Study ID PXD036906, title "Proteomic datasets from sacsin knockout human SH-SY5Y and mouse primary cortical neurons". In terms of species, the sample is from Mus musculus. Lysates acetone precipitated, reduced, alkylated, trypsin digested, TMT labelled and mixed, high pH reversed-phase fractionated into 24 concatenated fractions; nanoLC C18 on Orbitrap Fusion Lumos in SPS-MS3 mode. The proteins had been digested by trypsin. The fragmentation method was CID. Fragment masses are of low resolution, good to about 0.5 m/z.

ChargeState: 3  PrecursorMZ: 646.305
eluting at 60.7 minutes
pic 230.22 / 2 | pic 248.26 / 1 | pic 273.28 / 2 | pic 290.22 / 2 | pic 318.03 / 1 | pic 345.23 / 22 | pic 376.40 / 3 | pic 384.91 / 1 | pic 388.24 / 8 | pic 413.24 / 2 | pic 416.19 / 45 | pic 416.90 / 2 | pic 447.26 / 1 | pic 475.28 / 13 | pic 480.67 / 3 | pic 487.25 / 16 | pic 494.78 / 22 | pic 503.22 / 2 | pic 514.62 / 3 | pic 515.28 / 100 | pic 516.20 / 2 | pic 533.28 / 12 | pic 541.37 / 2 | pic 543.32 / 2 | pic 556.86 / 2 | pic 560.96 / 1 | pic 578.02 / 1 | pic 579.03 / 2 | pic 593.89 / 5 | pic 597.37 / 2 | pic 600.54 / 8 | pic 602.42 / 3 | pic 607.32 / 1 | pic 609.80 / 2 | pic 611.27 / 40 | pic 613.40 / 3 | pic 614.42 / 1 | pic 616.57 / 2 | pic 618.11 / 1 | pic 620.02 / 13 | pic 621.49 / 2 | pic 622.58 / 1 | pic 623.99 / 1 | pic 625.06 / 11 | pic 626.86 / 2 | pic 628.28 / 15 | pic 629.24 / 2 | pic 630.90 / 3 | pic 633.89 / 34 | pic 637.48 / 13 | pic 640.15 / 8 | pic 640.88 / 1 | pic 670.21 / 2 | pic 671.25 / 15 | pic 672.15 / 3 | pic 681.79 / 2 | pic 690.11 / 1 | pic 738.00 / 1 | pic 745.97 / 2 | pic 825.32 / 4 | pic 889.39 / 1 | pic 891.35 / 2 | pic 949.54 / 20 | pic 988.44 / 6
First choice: [+229.1629]-EGSPAPGYPNYQQYH
Estimated probability: 0.99
Could also be: none in contention
PTMs: a TMT 6/10/11-plex tag on the N-terminus
Molecular formula: C85[13C]4H122N21[15N]O27
Calculated monoisotopic mass: 1935.8954 Da
Explained intensity: 36%
Cleavages seen: 6 of 14
From protein: Mitochondrial import inner membrane translocase subunit Tim17-B (Timm17b, Q9Z0V7)
Protein positions: 158-172
Residues whose order the peaks leave open: E1-G2, S3-A5, P6-G7, Y11-H15
Ions assigned: 388.24: a2; 413.24: b7++; 416.19: b2; 475.28: y7++ or a3; 494.78: b8++; 543.32: b9++; 600.54: b10++; 633.89: y10++; 671.25: b5; 672.15: b5 iso1; 825.32: b7; 949.54: y7; 988.44: b8